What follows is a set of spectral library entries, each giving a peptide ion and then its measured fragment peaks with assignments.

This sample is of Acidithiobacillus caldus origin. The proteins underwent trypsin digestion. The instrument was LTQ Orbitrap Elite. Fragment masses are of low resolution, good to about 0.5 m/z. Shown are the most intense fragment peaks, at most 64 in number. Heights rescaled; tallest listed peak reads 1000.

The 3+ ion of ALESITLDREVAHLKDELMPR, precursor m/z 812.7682
272.1  76 "y2"
383.2  90 "b4-18"
403.2  76 "y3"
501.4  126 "y8^2+"
516.3  274 "y4"
517.3  70 "y4 isotope"
569.8  129 "y9^2+"
570.3  81
605.4  142 "y10^2+ or b11-18^2+"
645.4  708 "y5"
646.4  331 "y5 isotope"
647.4  106
654.9  228 "y11^2+"
704.5  276
704.9  200
708.8  286
718.4  414 "b13^2+"
718.9  346
751.8  391 "y19^3+"
760.4  971 "y6"
761.4  383 "y6 isotope"
774.9  763 "b14^2+"
775.5  322
797.5  474 "y13^2+"
798.0  481
798.5  339
839.0  246 "b15^2+"
839.6  178
855.0  116 "y14^2+"
888.5  1000 "y7"
889.5  453 "y7 isotope"
896.5  238 "b16^2+"
897.0  216
911.5  174 "y15^2+"
961.0  241 "b17^2+"
961.6  206
962.1  717 "y16^2+"
962.6  854
963.1  409
1001.6  590 "y8"
1002.6  312 "y8 isotope"
1018.6  167 "y17^2+"
1019.1  118
1062.1  489 "y18^2+"
1062.6  424
1063.1  202
1063.6  251
1083.6  268
1084.1  231
1126.6  230 "y19^2+"
1127.1  269
1127.6  219
1128.1  164
1128.6  276 "b10"
1138.6  84 "y9"
1140.6  79
1209.8  108 "y10"
1227.7  150 "b11"
1228.7  127 "b11 isotope"
1298.7  680 "b12"
1299.7  349 "b12 isotope"
1300.7  70
1435.8  119 "b13"
1436.7  82 "b13 isotope"
Posterior probability: 99%

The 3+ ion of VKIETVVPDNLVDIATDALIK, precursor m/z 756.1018
327.1  93
412.2  52
428.2  57
429.2  50
440.2  82
444.3  63 "y4"
455.2  104
457.2  51
470.2  51 "b4"
511.2  88
524.3  67
539.3  259 "b10-18^2+"
540.3  94
547.4  127
559.4  264 "y5"
570.2  214
571.4  289 "b5"
604.9  507 "b11^2+"
605.4  259
638.4  191
654.4  399 "b12^2+"
660.4  562 "y6"
661.4  210 "y6 isotope"
670.5  605 "b6"
671.4  249 "b6 isotope"
712.4  337
731.5  829 "y7"
732.5  375 "y7 isotope"
738.4  500
739.4  435
746.9  321
747.4  358
769.5  507 "b7"
799.0  340 "y15^2+"
799.5  173
804.1  280 "b15^2+"
804.5  121
833.5  86
838.4  91
844.6  253 "y8"
866.5  140 "b8"
913.9  127
940.5  104
959.6  1000 "y9"
960.6  434 "y9 isotope"
961.1  81
961.6  112
964.3  78
967.6  106
1011.6  88
1015.6  146
1020.7  116
1058.7  357 "y10"
1059.7  223 "y10 isotope"
1060.7  159
1061.1  298
1061.6  211
1095.5  59 "b10"
1148.3  46
1164.6  69
1208.7  91 "b11"
1235.6  55
1351.7  61
1366.6  87
Posterior probability: 99%

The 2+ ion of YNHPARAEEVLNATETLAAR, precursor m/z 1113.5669
415.1  113 "b3"
531.3  370 "y5"
680.3  84
681.3  231
697.8  99 "b12^2+"
699.4  88
733.4  98 "b13^2+"
733.9  101
739.4  208 "b6"
740.4  77 "b6 isotope"
787.4  214
806.3  138
807.0  169
807.4  198
807.8  146
808.3  113
832.5  171 "y8"
881.9  116
890.0  146
890.5  152
906.6  296 "y17^2+"
907.1  164
911.5  182 "a8"
939.5  478 "b8"
940.5  233 "b8 isotope"
946.6  252 "y9"
947.6  173 "y9 isotope"
966.6  164
968.5  134
975.0  329 "y18^2+"
975.6  164
1068.5  477 "b9"
1070.6  438
1091.6  478
1092.1  694
1096.6  639
1104.6  457 "prec-18^2+"
1105.1  1000
1105.6  676
1158.7  575 "y11"
1159.7  297 "y11 isotope"
1167.6  85 "b10"
1169.6  87
1252.8  101
1280.7  182 "b11"
1281.7  248
1287.7  603 "y12"
1288.7  252 "y12 isotope"
1394.7  227 "b12"
1395.7  146 "b12 isotope"
1416.7  118 "y13"
1417.8  171
1465.8  114 "b13"
1466.8  92 "b13 isotope"
1470.7  105
1487.8  442 "y14"
1488.8  331 "y14 isotope"
1667.8  93 "a15"
1695.8  369 "b15"
1696.8  344 "b15 isotope"
1697.8  201
1751.9  127
1795.0  218 "y17-17"
1795.9  284 "y17-17 isotope"
Posterior probability: 99%